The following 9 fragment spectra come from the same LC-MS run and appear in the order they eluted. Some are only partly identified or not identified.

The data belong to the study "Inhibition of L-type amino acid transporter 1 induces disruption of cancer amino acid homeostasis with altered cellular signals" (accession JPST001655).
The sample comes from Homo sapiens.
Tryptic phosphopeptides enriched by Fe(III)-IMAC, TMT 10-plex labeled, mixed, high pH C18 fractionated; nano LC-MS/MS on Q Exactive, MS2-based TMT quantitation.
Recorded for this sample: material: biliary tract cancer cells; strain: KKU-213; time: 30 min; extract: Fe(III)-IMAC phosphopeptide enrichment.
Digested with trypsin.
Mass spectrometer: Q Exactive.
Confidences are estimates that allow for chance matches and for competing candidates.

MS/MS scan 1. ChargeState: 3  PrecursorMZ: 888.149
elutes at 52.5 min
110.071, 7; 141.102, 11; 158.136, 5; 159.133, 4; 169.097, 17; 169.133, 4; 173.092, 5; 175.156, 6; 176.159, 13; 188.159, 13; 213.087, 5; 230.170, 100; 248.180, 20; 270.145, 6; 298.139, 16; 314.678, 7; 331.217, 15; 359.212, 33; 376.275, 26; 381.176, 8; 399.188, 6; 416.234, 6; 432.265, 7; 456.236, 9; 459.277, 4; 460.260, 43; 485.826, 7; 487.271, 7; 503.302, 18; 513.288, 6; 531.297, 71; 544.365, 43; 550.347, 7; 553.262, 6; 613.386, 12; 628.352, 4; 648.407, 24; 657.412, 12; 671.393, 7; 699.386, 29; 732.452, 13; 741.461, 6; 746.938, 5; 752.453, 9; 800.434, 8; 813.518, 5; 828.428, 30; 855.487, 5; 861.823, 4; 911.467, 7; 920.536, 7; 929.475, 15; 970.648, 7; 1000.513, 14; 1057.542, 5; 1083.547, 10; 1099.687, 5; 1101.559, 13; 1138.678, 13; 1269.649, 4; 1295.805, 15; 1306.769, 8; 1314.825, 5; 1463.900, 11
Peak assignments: {"376.275": "y1+ +K(+229.16)", "544.365": "y3+ +PA", "359.212": "b1+ +(+229.16)-E", "460.260": "b2+ +T", "531.297": "b3+ +A", "628.352": "b4+ +P", "699.386": "b5+ +A", "828.428": "b6+ +E", "929.475": "b7+ +T", "1000.513": "b8+ +A", "1101.559": "b9+ +T", "1269.649": "b11+ +PA", "613.386": "y4-H3PO4+", "970.648": "y5-H3PO4+", "485.826": "y5-H3PO4++", "1099.687": "y6-H3PO4+", "550.347": "y6-H3PO4++", "1295.805": "y8-H3PO4+", "648.407": "y8-H3PO4++", "1463.900": "y10-H3PO4+", "732.452": "y10-H3PO4++", "513.288": "b3-H2O+", "911.467": "b7-H2O+", "1083.547": "b9-H2O+", "331.217": "a1+", "432.265": "a2+", "503.302": "a3+", "671.393": "a5+", "800.434": "a6+", "855.487": "prec-H3PO4+++", "141.102": "int. AP-CO", "169.097": "int. AP", "173.092": "int. TA", "270.145": "int. TAP", "298.139": "int. PAE", "399.188": "int. PAET", "230.170": "tag ion"}
Candidate: (+229.16)-ETAPAETATPAPVEK(+229.16)S(+79.97)PAK(+229.16)
Probability correct: 99%
Close rivals: -

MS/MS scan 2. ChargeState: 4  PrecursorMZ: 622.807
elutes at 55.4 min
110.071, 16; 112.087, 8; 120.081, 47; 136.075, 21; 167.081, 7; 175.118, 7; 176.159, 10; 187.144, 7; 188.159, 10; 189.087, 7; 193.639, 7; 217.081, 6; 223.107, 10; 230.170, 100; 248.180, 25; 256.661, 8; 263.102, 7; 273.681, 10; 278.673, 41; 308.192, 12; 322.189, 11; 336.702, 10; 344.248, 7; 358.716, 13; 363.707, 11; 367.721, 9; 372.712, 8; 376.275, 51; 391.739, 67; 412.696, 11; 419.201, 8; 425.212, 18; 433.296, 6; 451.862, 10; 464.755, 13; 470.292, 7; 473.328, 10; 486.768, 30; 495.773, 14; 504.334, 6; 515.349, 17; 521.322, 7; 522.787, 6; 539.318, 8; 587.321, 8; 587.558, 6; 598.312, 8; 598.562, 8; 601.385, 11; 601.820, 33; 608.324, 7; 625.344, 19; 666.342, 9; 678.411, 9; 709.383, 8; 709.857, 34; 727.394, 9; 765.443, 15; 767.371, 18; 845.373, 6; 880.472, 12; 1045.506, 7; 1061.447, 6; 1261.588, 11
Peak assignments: -
Candidate: none found

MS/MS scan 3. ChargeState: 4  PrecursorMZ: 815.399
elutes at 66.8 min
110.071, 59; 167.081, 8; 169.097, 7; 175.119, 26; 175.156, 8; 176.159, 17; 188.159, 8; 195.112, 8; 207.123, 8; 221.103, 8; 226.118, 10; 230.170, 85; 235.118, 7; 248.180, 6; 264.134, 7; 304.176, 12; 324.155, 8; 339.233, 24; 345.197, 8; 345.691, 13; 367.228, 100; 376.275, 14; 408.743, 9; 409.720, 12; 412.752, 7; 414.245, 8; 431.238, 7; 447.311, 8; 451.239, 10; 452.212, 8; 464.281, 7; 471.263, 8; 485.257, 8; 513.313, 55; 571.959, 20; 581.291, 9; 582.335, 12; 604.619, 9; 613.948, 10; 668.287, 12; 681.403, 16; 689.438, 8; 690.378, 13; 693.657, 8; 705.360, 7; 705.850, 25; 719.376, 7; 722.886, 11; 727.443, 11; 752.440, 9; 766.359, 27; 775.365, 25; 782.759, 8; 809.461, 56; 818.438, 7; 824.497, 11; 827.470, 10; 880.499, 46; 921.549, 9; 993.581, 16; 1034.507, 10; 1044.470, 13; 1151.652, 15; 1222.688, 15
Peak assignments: {"175.119": "y1+ +R", "513.313": "y5+", "367.228": "b1+ +(+229.16)-H", "464.281": "b2+ +P", "690.378": "b4+ +PE", "345.691": "b4++", "818.438": "b5+ +Q", "409.720": "b5++", "582.335": "y6-H3PO4+", "681.403": "y7-H3PO4+", "752.440": "y8-H3PO4+", "809.461": "y9-H3PO4+", "880.499": "y10-H3PO4+", "993.581": "y11-H3PO4+", "1151.652": "y13-H3PO4+", "1222.688": "y14-H3PO4+", "451.239": "b6-H2O++", "705.360": "b11-H3PO4++", "339.233": "a1+", "195.112": "int. PP", "207.123": "int. PH-CO", "226.118": "int. PGA", "235.118": "int. PH", "324.155": "int. PPE", "431.238": "int. PPHV", "452.212": "int. PPEQ", "110.071": "Imm-H", "230.170": "tag ion"}
Candidate: (+229.16)-HPPEQTNGVHT(+79.97)PPHVASALAGAVS(+79.97)PGALR selected as M+1
Probability correct: 50%
Close rivals: (+229.16)-HPPEQT(+79.97)NGVHTPPHVASALAGAVS(+79.97)PGALR selected as M+1 [45%]
Too few site-determining ions to place the modification firmly.

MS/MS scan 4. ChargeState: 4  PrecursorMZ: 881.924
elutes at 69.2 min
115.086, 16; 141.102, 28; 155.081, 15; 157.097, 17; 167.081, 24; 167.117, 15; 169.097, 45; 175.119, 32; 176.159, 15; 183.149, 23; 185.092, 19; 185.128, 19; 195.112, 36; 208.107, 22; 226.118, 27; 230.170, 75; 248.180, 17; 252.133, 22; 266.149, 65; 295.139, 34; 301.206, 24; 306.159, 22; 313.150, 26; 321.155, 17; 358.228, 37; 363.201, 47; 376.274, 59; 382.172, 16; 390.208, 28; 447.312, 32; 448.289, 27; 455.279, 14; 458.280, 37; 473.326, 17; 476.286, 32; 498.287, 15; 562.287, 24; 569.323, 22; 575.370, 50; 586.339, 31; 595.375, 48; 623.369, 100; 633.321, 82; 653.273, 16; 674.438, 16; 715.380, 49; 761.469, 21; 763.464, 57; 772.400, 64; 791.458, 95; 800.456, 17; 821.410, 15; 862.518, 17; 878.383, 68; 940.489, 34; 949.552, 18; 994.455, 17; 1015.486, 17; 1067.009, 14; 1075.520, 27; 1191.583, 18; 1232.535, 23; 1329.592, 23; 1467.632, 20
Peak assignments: {"175.119": "y1+ +R", "306.159": "y2+ +M", "653.273": "y5+ +SME", "878.383": "y7+ +PQ", "1232.535": "y10+ +PEQ", "1329.592": "y11+ +P", "301.206": "b1+ +(+229.16)-A", "358.228": "b2+ +G", "455.279": "b3+ +P", "623.369": "b5+ +PA", "791.458": "b7+ +PA", "595.375": "a5+", "763.464": "a7+", "252.133": "int. GPP", "266.149": "int. PPA", "295.139": "int. PSQ-H2O", "313.150": "int. PSQ", "363.201": "int. PPAP", "476.286": "int. PPAPI", "230.170": "tag ion"}
Candidate: (+229.16)-AGPPAPAPPAPIPPPAPSQSS(+79.97)PPEQPQSMEMR selected as M+1
Probability correct: 55%
Close rivals: (+229.16)-AGPPAPAPPAPIPPPAPSQS(+79.97)SPPEQPQSMEMR selected as M+1 [15%]; (+229.16)-AGPPAPAPPAPIPPPAPS(+79.97)QSSPPEQPQSMEMR selected as M+1 [15%]; (+229.16)-AGPPAPAPPAPIPPPAPS(+79.97)Q(+0.98)SSPPEQPQSMEMR [5%]

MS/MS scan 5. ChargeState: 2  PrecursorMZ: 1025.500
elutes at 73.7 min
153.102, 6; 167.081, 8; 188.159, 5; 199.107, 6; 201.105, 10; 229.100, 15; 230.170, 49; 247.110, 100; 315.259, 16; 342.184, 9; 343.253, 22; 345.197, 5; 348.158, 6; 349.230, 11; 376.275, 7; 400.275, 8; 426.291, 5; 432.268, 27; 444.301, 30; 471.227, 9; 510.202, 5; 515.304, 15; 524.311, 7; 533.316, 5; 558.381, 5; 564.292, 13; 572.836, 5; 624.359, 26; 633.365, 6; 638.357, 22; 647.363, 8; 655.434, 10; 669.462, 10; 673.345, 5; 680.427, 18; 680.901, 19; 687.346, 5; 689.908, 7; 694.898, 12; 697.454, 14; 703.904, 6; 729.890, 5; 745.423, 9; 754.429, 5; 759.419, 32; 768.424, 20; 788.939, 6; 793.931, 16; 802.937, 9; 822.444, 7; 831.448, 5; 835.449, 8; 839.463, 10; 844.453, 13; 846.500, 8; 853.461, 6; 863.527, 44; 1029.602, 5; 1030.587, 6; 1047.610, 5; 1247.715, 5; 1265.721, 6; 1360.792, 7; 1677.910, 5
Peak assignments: {"247.110": "y2+ +PM", "348.158": "y3+ +T", "343.253": "b1+ +(+229.16)-L", "444.301": "b2+ +T", "697.454": "b4+ +PR", "687.346": "b10++", "229.100": "y2-H2O+", "426.291": "b2-H2O+", "680.427": "b4-NH3+", "863.527": "b6-H3PO4+", "1047.610": "b8-H3PO4+", "524.311": "b8-H3PO4++", "564.292": "b8-H2O++", "572.836": "b9-H3PO4++", "638.357": "b10-H3PO4++", "694.898": "b11-H3PO4++", "759.419": "b12-H3PO4++", "802.937": "b13-H3PO4++", "853.461": "b14-H3PO4++", "315.259": "a1+", "669.462": "a4+", "199.107": "int. TP", "342.184": "int. PMI", "471.227": "int. PMIE", "230.170": "tag ion"}
Candidate: (+229.16)-LTPRPS(+79.97)PSPMIESTPM
Probability correct: 98%
Close rivals: -

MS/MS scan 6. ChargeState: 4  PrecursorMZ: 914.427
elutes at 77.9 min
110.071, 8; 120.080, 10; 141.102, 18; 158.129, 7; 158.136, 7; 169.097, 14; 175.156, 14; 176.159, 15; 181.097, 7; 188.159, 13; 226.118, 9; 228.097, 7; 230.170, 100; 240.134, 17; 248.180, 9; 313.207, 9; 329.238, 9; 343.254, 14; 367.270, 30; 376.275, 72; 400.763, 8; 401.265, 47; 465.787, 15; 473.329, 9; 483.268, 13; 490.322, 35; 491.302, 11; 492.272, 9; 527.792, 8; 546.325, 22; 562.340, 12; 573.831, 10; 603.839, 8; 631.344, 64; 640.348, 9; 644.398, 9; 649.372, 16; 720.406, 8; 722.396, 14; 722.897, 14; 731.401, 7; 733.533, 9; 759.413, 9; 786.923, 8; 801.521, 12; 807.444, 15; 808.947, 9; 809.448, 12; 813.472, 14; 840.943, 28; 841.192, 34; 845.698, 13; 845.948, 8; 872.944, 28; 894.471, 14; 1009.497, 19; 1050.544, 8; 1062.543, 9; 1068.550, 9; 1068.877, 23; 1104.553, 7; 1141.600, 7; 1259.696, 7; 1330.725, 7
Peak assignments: {"376.275": "y1+ +K(+229.16)", "733.533": "y2+ +K(+229.16)", "367.270": "y2++", "546.325": "y5++ +END", "603.839": "y6++ +D", "329.238": "b1+ +(+229.16)-V", "801.521": "b3+ +K(+229.16)D", "401.265": "b3++", "465.787": "b4++ +E", "759.413": "y9-H3PO4++", "808.947": "y10-H3PO4++", "573.831": "b6-H3PO4++", "631.344": "b7-H3PO4++", "120.080": "Imm-F", "230.170": "tag ion", "809.448": "y10-H3PO4++ isotope"}
Candidate: (+229.16)-VK(+229.16)DEFS(+79.97)DLS(+79.97)EGDVLS(+79.97)EDENDK(+229.16)K(+229.16)
Probability correct: 95%
Close rivals: -

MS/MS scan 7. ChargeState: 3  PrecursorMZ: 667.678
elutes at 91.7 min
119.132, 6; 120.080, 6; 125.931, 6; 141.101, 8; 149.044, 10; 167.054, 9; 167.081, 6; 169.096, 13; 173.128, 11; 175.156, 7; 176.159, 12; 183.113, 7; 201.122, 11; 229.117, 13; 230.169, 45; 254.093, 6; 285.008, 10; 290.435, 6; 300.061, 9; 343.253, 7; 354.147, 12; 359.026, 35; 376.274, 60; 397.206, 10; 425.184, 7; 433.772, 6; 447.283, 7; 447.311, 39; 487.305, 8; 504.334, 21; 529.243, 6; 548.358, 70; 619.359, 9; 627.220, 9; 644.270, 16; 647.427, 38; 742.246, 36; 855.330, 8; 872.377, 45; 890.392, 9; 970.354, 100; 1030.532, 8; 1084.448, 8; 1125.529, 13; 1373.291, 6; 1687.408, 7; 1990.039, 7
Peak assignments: {"376.274": "y1+ +K(+229.16)", "447.311": "y2+ +A", "548.358": "y3+ +T", "647.427": "y4+ +V", "627.220": "b3+ +(+229.16)-S(+79.97)DD", "742.246": "b4+ +D", "855.330": "b5+ +L", "970.354": "b6+ +D", "529.243": "b3-H3PO4+", "644.270": "b4-H3PO4+", "872.377": "b6-H3PO4+", "173.128": "int. SL-CO", "183.113": "int. SL-H2O", "201.122": "int. SL", "229.117": "int. DL", "230.169": "tag ion"}
Candidate: (+229.16)-S(+79.97)DDDLDIASLVTAK(+229.16)
Probability correct: 99%
Close rivals: -

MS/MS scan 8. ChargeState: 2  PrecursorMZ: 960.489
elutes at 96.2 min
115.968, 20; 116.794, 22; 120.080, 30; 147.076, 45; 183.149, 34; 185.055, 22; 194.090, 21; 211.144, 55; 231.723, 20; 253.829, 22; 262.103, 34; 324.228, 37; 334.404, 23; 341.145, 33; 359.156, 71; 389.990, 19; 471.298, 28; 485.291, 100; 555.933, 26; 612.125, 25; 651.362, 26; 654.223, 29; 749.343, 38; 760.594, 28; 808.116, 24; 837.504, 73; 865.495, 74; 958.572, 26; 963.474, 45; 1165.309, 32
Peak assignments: {"147.076": "y1+ +Q", "262.103": "y2+ +D", "359.156": "y3+ +P", "963.474": "b7+", "341.145": "y3-H2O+", "485.291": "b3-H3PO4+", "749.343": "b5-H2O+", "865.495": "b7-H3PO4+", "183.149": "int. PL-CO", "211.144": "int. PL", "324.228": "int. PLL", "471.298": "int. PLLF", "120.080": "Imm-F"}
Candidate: (+229.16)-SVS(+79.97)PSPVPLLFQPDQ
Probability correct: 80%
Close rivals: another sequence or form [20%]

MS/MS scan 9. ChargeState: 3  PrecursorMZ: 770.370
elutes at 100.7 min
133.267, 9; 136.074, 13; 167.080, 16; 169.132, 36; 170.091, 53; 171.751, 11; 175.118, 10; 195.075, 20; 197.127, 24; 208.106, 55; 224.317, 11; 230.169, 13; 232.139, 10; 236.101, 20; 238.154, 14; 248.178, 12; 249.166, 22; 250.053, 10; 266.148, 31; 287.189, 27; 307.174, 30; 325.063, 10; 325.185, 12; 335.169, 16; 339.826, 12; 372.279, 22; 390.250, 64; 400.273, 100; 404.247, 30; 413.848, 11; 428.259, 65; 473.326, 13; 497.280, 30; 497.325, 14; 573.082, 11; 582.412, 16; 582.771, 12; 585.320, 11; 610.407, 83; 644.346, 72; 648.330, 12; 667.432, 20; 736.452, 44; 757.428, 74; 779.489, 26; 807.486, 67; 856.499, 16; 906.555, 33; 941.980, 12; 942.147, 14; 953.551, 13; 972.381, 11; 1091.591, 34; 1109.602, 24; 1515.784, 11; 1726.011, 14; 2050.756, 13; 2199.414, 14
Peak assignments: {"175.118": "y1+ +R", "232.139": "y2+ +G", "428.259": "y4+ +PV", "287.189": "b1+ +(+229.16)-G", "400.273": "b2+ +L", "497.325": "b3+ +P", "610.407": "b4+ +L", "667.432": "b5+ +G", "497.280": "y5-H3PO4+", "644.346": "y6-H3PO4+", "757.428": "y7-H3PO4+", "856.499": "y8-H3PO4+", "953.551": "y9-H3PO4+", "736.452": "b6-H3PO4+", "807.486": "b7-H3PO4+", "906.555": "b8-H3PO4+", "372.279": "a2+", "582.412": "a4+", "169.132": "int. PV-CO", "197.127": "int. PV", "230.169": "tag ion"}
Candidate: (+229.16)-GLPLGS(+79.97)AVSS(+79.97)PVLFS(+79.97)PVGR
Probability correct: 85%
Close rivals: (+229.16)-GLPLGS(+79.97)AVS(+79.97)SPVLFS(+79.97)PVGR [15%]
Too few site-determining ions to place the modification firmly.